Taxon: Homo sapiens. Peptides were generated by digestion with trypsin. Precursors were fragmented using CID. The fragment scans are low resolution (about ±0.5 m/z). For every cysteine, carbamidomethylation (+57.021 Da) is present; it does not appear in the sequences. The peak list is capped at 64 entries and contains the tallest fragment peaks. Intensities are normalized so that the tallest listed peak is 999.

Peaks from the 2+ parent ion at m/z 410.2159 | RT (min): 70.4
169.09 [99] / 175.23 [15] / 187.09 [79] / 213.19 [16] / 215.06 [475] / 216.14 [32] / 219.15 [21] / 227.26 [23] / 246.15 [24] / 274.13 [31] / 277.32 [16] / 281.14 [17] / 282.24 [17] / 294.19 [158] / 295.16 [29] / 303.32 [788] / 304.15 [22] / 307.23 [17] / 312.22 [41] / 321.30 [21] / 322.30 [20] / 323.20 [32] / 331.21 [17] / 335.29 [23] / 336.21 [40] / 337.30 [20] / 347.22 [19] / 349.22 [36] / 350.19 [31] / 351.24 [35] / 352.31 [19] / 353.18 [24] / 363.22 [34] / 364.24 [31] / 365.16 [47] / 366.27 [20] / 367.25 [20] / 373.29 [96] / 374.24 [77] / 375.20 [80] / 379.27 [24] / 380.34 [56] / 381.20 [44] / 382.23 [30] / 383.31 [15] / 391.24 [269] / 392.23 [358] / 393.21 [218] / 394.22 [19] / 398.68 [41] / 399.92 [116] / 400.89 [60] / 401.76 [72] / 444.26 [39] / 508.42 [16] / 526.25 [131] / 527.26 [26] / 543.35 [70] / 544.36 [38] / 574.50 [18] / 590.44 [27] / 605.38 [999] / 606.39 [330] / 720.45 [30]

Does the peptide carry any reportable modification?
Yes, specifically oxidation on M1.

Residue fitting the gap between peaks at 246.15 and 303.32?
The difference is 57.17, which corresponds to glycine (G), residue mass 57.02.

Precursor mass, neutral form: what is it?
Subtract 1.00728 from the m/z and multiply the result by 2: 818.417 Da.

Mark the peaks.
246.15 (y2); 303.32 (y3); 219.15 (b2); 375.20 (b3)

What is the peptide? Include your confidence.
1. M(+15.99)ARAAGAR [99%]